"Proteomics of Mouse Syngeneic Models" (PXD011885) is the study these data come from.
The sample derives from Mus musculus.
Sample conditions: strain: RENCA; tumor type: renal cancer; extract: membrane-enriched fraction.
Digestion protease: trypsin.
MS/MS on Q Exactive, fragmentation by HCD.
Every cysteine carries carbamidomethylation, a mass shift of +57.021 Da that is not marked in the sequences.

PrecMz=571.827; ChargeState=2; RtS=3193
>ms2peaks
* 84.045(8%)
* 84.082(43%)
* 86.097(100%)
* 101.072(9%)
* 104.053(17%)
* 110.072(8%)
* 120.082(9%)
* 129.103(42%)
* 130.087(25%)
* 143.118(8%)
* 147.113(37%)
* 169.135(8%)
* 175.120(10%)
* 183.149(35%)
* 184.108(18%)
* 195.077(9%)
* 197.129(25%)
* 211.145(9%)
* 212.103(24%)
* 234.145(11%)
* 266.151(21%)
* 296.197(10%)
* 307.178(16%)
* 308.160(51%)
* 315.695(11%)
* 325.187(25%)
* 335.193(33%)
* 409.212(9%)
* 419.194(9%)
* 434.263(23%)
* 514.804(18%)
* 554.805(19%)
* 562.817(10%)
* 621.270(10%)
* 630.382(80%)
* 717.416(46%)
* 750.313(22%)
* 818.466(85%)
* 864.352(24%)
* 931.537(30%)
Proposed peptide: NPITSPVVTSK (99%)
Mods: none | Chemical formula: C50H87N13O17 | Theoretical neutral mass: 1141.6343 Da | Source protein: 3-hydroxy-3-methylglutaryl-coenzyme A reductase (Hmgcr, Q01237) | Protein positions: 352-362 | Neutral mass: 1141.639 Da
Annotated peaks: 147.113: y(1) | 234.145: y(2) | 335.193: y(3) | 434.263: y(4) | 630.382: y(6) | 315.695: y(6) 2+ | 717.416: y(7) | 818.466: y(8) | 514.804: y(10) 2+ | 212.103: b(2) | 325.187: b(3) | 129.103: y(1)-H2O | 130.087: y(1)-NH3 | 195.077: b(2)-NH3 | 307.178: b(3)-H2O | 308.160: b(3)-NH3 | 409.212: b(4)-NH3 | 184.108: a(2) | 562.817: parent-H2O 2+ | 169.135: PV-CO internal | 183.149: PI-CO internal | 197.129: PV internal | 211.145: PI internal | 296.197: PVV internal | 84.082: imm(K-NH3) | 86.097: imm(L/I)